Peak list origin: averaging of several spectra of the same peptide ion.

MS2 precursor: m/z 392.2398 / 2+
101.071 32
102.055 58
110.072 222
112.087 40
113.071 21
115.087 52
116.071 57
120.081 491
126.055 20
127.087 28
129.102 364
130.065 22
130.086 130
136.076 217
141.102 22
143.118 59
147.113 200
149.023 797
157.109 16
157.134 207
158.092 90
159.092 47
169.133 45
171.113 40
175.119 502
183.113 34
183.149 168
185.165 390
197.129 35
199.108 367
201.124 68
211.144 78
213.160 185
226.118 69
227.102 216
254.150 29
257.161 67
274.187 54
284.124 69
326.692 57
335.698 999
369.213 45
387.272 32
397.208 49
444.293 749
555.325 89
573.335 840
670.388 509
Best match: IPEGLVR [high]
Mods: none
Theoretical neutral mass: 782.4650 Da
Intensity explained: 64%
Backbone bonds with an ion: 6 of 6
Order taken from the database: none
Identified fragments: [(102.06, "immonium E"), (112.09, "immonium R-NH3"), (143.12, "internal GL-CO"), (157.11, "y1-H2O"), (158.09, "y1-NH3"), (171.11, "internal GL"), (175.12, "y1"), (183.15, "a2"), (185.17, "internal LV-CO"), (199.11, "internal PE-CO"), (211.14, "b2"), (213.16, "internal LV"), (227.10, "internal PE"), (257.16, "y2-NH3"), (274.19, "y2"), (284.12, "internal PEG"), (326.69, "y6-H2O^2+"), (335.70, "y6^2+"), (369.21, "a4"), (387.27, "y3"), (397.21, "b4"), (444.29, "y4"), (555.33, "y5-H2O"), (573.34, "y5"), (670.39, "y6")]

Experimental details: The sample under study is from Escherichia coli. Which fragmentation method? HCD.